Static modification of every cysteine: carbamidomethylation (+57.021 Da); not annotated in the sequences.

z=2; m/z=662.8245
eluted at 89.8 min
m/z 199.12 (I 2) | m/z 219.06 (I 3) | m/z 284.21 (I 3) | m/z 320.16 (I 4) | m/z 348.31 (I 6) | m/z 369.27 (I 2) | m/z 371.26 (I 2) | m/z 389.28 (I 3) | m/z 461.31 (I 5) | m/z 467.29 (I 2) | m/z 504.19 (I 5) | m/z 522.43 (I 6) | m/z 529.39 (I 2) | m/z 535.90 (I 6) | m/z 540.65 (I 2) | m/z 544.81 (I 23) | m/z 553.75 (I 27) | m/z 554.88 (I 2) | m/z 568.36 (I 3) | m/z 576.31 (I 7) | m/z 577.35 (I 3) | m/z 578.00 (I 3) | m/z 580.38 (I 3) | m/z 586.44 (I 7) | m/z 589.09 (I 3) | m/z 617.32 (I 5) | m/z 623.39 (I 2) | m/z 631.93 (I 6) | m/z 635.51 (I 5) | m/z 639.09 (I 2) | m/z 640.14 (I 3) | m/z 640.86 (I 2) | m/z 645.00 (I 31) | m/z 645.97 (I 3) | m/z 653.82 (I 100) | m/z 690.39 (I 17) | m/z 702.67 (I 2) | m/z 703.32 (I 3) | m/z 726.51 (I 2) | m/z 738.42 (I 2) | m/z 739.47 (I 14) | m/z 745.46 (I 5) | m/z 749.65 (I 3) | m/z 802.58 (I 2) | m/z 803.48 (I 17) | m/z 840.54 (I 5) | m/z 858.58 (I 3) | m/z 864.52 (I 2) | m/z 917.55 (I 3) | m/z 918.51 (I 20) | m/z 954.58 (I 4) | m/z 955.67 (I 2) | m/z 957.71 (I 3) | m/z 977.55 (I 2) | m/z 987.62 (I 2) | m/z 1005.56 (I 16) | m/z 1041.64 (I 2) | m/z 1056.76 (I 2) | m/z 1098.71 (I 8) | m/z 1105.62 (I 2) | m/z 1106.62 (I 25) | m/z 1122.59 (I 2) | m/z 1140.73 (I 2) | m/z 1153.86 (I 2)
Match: FATSDLNDLYR[Label:13C(6)15N(4)] (confidence 99%)
Molecular formula: C52[13C]6H87N11[15N]4O20
Calculated mass: 1323.6334 Da
Mass error: +0.8 ppm
Intensity explained: 63%
Backbone bonds with an ion: 8 of 10
Precursor neutral mass: 1323.634 Da
Order not fixed by the main ion series: F1-A2, Y10-R11
Peak labels:
m/z 199.12 (I 2) none | m/z 219.06 (I 3) b2 | m/z 284.21 (I 3) none | m/z 320.16 (I 4) b3 | m/z 348.31 (I 6) y2 | m/z 369.27 (I 2) none | m/z 371.26 (I 2) none | m/z 389.28 (I 3) b4-H2O | m/z 461.31 (I 5) y3 | m/z 467.29 (I 2) none | m/z 504.19 (I 5) b5-H2O | m/z 522.43 (I 6) none | m/z 529.39 (I 2) none | m/z 535.90 (I 6) none | m/z 540.65 (I 2) none | m/z 544.81 (I 23) y9-H2O^2 | m/z 553.75 (I 27) y9^2 | m/z 554.88 (I 2) none | m/z 568.36 (I 3) none | m/z 576.31 (I 7) y4 | m/z 577.35 (I 3) y4 13C | m/z 578.00 (I 3) none | m/z 580.38 (I 3) none | m/z 586.44 (I 7) none | m/z 589.09 (I 3) none | m/z 617.32 (I 5) b6-H2O | m/z 623.39 (I 2) none | m/z 631.93 (I 6) none | m/z 635.51 (I 5) none | m/z 639.09 (I 2) none | m/z 640.14 (I 3) none | m/z 640.86 (I 2) none | m/z 645.00 (I 31) none | m/z 645.97 (I 3) none | m/z 653.82 (I 100) precursor-H2O^2 | m/z 690.39 (I 17) y5 | m/z 702.67 (I 2) none | m/z 703.32 (I 3) none | m/z 726.51 (I 2) none | m/z 738.42 (I 2) none | m/z 739.47 (I 14) none | m/z 745.46 (I 5) none | m/z 749.65 (I 3) none | m/z 802.58 (I 2) none | m/z 803.48 (I 17) y6 | m/z 840.54 (I 5) none | m/z 858.58 (I 3) none | m/z 864.52 (I 2) b8 | m/z 917.55 (I 3) none | m/z 918.51 (I 20) y7 | m/z 954.58 (I 4) none | m/z 955.67 (I 2) none | m/z 957.71 (I 3) none | m/z 977.55 (I 2) b9 | m/z 987.62 (I 2) none | m/z 1005.56 (I 16) y8 | m/z 1041.64 (I 2) none | m/z 1056.76 (I 2) none | m/z 1098.71 (I 8) none | m/z 1105.62 (I 2) none | m/z 1106.62 (I 25) y9 | m/z 1122.59 (I 2) b10-H2O | m/z 1140.73 (I 2) none | m/z 1153.86 (I 2) none

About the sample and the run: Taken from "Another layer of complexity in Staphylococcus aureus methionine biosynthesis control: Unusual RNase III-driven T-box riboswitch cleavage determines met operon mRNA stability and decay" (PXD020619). Species sampled: Staphylococcus aureus subsp. aureus str. Newman. Digest: trypsin. These are CID spectra. Fragment masses are of low resolution, good to about 0.5 m/z.